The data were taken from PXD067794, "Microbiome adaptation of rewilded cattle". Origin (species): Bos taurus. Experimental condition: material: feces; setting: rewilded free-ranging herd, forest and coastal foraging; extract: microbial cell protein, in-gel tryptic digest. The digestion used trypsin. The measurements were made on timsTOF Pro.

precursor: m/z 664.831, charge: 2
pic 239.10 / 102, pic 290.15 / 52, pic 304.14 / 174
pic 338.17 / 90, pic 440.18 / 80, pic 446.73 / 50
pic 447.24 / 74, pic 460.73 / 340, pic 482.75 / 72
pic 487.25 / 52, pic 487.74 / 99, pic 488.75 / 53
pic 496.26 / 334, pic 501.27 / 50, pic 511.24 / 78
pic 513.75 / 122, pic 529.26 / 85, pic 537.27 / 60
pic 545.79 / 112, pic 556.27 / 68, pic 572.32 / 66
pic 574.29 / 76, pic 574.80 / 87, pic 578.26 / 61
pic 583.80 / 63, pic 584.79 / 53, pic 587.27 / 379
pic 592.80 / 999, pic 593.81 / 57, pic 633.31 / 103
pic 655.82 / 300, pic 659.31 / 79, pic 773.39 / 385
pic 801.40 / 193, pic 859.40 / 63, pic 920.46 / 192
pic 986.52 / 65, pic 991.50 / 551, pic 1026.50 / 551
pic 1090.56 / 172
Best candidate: SRVTQSNFAVGY
Estimated confidence: confident
Modifications: none | Elemental formula: C58H89N17O19 | Bond coverage: 6 of 11 | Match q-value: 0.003 | From protein: Non-selective voltage-gated ion channel VDAC1 (VDAC1, P45879) | Protein's organism: Bos taurus | Order taken from the database: S1-Q5, S6-N7
Explained peaks: 239.10: y2 | 338.17: y3 | 460.73: b8++ | 487.25: b9-H2O++ | 487.74: b9-NH3++ | 496.26: b9++ | 537.27: b10-NH3++ | 545.79: b10++ | 556.27: y5 | 572.32: b5 | 574.29: b11++ | 574.80: b11++ iso1 | 655.82: prec-H2O++ | 773.39: b7 | 920.46: b8 | 991.50: b9 | 1090.56: b10